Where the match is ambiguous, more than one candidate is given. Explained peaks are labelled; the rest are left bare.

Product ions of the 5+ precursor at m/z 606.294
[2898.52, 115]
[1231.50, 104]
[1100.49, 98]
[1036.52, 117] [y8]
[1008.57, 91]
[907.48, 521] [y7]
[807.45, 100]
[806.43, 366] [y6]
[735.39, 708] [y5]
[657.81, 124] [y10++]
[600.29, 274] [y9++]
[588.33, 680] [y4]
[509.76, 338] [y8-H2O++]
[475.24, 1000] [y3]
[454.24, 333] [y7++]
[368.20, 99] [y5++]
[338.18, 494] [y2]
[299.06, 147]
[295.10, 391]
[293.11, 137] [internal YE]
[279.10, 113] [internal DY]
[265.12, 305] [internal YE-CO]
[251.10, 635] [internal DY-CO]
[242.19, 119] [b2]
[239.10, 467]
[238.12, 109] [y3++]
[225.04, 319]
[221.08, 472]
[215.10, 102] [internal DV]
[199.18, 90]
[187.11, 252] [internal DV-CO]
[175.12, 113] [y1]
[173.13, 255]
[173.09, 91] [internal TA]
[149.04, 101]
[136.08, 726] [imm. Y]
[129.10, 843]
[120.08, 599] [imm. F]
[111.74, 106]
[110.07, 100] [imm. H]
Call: IKLGDYHFYGFGTDVDYETAFIHYR (prob. 90%)
Explained intensity: 70%; Neutral mass: 3026.434 Da

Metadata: The sample under study is from Homo sapiens. The protease here was trypsin. The peptide ions were fragmented by HCD.